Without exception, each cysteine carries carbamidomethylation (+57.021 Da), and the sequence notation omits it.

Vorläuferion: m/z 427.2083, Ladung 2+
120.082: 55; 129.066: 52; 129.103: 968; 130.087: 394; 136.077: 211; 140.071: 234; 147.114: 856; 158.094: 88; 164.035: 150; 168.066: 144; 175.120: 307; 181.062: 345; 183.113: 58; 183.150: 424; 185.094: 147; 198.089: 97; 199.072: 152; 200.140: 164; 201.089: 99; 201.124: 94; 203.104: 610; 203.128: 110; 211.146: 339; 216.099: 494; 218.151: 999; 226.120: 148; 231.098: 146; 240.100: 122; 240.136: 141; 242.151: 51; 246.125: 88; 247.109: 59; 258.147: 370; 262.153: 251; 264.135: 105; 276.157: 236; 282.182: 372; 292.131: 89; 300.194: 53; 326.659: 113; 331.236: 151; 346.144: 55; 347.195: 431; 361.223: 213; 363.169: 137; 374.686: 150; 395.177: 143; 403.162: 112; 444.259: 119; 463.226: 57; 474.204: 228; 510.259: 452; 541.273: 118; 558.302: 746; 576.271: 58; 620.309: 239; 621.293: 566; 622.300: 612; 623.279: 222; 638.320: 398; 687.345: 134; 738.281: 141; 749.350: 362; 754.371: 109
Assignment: SQQYAEK (99%)
Formula: C36H56N10O14
Mass error: +5.0 ppm
Explained intensity: 41%
Order not fixed by the main ion series: S1-Q2
Annotated peaks: 147.11 (y1); 276.16 (y2); 347.20 (y3); 510.26 (y4); 638.32 (y5); 216.10 (b2); 129.10 (y1-18); 130.09 (y1-17); 258.15 (y2-18); 620.31 (y5-18); 621.29 (y5-17); 749.35 (y6-17); 374.69 (y6-18^2); 198.09 (b2-18); 199.07 (b2-17); 363.17 (int QYA); 136.08 (Imm-Y)

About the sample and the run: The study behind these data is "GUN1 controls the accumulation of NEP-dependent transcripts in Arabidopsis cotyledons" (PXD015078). Species sampled: Arabidopsis thaliana. Conditions of this sample: strain: Col-0; genotype: wild type; material: seedlings (cotyledons); treatment: lincomycin; time: 6 days after sowing; extract: soluble protein fraction. Peptides were generated by digestion with trypsin. The peptides were measured on Q Exactive.